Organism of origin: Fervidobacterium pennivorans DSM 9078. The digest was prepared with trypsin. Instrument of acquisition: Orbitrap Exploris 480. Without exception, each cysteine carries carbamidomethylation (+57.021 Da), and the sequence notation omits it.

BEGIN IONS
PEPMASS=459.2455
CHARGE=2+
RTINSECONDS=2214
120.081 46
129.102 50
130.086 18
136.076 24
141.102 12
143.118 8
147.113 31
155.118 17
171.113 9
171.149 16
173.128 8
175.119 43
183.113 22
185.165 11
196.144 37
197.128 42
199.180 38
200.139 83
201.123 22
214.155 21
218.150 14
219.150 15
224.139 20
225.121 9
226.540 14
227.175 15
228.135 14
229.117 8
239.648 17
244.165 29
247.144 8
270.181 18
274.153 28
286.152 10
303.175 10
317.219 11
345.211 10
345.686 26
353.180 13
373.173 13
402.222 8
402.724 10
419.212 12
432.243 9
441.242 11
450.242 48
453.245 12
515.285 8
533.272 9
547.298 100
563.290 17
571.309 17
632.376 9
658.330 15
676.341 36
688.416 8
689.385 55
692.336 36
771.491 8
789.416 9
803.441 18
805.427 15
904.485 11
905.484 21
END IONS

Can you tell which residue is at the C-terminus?
The residue is arginine (R).

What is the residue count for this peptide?
Number of residues: 7.

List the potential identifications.
QLEPFQR, high, 99%

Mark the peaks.
120.081 -> immonium F | 175.119 -> y1 | 214.155 -> a2 | 224.139 -> b2-H2O | 225.121 -> b2-NH3 | 274.153 -> y4 2+ | 286.152 -> y2-NH3 | 303.175 -> y2 | 353.180 -> b3-H2O | 450.242 -> y3 | 547.298 -> y4 | 658.330 -> y5-H2O | 676.341 -> y5

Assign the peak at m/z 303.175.
That's y2 at m/z 303.175, in other words the last 2 residues (QR), charge 1+.

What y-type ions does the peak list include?
y1, y2, y3, y4 and y5.

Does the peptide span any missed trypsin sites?
No missed cleavages.

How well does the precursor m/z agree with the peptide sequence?
m/z (calc) = 459.2456; error = -0.2 ppm.